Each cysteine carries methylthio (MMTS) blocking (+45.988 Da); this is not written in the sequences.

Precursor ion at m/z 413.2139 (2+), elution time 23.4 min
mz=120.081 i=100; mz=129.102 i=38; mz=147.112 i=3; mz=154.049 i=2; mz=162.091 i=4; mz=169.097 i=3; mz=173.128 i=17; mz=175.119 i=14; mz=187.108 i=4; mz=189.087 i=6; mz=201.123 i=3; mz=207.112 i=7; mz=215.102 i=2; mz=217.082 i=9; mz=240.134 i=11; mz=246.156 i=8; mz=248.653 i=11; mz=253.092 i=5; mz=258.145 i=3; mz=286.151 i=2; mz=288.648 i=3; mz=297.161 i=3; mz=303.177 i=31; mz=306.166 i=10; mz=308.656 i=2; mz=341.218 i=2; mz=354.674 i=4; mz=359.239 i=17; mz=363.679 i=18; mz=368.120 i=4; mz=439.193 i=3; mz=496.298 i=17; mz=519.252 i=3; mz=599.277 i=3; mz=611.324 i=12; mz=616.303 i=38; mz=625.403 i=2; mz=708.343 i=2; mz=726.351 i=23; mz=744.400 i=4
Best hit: VDDHLAR
Match probability: 99%
Alternatives: none
Modified residues: none
Elemental formula: C34H56N12O12
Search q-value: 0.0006
Peptide ends: one end was not made by the enzyme
Order not shown by the fragments: none
Annotation:
y1 175.119
y2 246.156
y3 359.239
y4 496.298
y4++ 248.653
y5 611.324
y5++ 306.166
y6 726.351
y6++ 363.679
b2 215.102
y5-H2O++ 297.161
y6-H2O 708.343
y6-H2O++ 354.674
a2 187.108
int DDH 368.120

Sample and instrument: Biological source: Marchantia polymorpha. The peptides come from proteins digested with trypsin. The measurements used Orbitrap Exploris 480 as the mass spectrometer and HCD for fragmentation.